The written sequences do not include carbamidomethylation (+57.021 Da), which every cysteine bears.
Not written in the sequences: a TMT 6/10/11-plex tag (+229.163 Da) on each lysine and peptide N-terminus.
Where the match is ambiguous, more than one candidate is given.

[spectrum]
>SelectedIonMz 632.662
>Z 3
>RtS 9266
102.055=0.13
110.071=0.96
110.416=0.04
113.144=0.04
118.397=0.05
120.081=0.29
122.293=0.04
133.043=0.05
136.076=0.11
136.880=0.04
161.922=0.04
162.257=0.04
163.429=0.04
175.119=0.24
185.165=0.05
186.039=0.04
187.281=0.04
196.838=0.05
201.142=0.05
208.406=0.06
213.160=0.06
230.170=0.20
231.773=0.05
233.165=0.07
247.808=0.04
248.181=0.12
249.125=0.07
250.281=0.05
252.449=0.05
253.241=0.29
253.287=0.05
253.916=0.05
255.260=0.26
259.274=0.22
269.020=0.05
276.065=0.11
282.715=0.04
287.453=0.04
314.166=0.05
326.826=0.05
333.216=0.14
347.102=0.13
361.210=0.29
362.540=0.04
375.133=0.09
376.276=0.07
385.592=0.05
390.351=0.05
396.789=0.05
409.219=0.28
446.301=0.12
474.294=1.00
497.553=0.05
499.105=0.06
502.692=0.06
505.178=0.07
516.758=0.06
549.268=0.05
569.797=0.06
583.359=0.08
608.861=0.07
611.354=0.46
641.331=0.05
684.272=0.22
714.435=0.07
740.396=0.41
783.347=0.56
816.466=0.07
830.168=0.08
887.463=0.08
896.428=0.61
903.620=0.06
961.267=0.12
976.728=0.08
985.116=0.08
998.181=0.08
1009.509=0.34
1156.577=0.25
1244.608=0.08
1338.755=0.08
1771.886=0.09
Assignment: MLHEFILVCDAYR, near certain, 99%
Formula: C83[13C]4H135N20[15N]O22S2 | Calculated mass: 1894.9637 Da | Backbone bonds with an ion: 10 of 12 | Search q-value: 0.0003 | Source protein: Coatomer subunit beta (MGAL_10B014351, A0A8B6F1F4) | Stretches of unproven order: C9-D10, A11-Y12
Fragment ions:
474.29	b2
110.07	imm. H
896.43	y7
783.35	y6
611.35	b3
740.40	b4
1009.51	y8
120.08	imm. F
361.21	b1
409.22	y3
1156.58	y9
175.12	y1
684.27	y5
230.17	cleaved tag
333.22	a1
102.06	imm. E
347.10	int(CDA)
446.30	a2
276.07	int(CD)
136.08	imm. Y
375.13	int(VCD)
583.36	a3
887.46	b5
213.16	int(LV)
185.17	int(LV-28)
133.04	imm. C(cam)

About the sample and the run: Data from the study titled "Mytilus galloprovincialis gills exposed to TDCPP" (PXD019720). Derived from Mytilus galloprovincialis. Recorded for this sample: run type: fraction series; material: gills; mixed conditions: control, solvent control (acetone) and TDCPP 10 µg/L at 7 and 28 days; extract: high pH reversed-phase peptide fraction; fraction: fraction 6. The peptides come from proteins digested with trypsin. Instrument of acquisition: LTQ Orbitrap Elite.